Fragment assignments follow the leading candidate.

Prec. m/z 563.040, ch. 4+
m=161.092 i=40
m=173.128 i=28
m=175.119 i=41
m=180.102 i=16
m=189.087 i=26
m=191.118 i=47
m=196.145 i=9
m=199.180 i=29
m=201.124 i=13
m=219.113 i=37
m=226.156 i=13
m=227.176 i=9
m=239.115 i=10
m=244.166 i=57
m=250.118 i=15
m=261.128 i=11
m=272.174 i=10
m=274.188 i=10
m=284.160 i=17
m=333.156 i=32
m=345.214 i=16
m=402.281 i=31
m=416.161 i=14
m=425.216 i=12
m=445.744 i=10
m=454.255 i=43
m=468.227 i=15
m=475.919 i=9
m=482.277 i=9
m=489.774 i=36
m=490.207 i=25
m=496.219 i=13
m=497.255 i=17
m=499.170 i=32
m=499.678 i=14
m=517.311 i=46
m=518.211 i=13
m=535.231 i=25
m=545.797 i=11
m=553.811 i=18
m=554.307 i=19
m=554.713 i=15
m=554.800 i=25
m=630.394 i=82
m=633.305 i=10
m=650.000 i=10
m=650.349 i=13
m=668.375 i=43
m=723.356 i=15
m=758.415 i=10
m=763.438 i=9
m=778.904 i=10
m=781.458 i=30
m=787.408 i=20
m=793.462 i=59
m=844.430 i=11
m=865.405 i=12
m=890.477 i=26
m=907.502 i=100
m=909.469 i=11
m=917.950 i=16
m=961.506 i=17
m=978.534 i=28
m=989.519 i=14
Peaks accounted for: 244.166 (y2), 345.214 (y3), 482.277 (y4), 668.375 (y6), 781.458 (y7), 787.408 (y15^2), 844.430 (y16^2), 917.950 (y17^2), 650.000 (y18^3), 189.087 (b2), 226.156 (y2-18), 778.904 (y15-17^2), 284.160 (b3-18), 633.305 (b12-18^2), 161.092 (a2), 425.216 (internal-SVHT)
Candidate: TSLIM[+15.9949]NPHASTNGQLSVHTPK
Estimated probability: 99%
Molecular formula: C95H157N29O32S
Theoretical neutral mass: 2248.1270 Da
Share of listed intensity explained: 23%
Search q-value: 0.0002
Protein's organism: Homo sapiens

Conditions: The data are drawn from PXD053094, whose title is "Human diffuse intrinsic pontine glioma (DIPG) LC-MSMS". Derived from Homo sapiens. Sample details: material: anti-Flag immunoprecipitate from whole-cell lysate; extract: Flag affinity pull-down, SDS-PAGE gel bands. Digest: trypsin. The mass spectrometer used was Q Exactive HF, with HCD as the fragmentation method.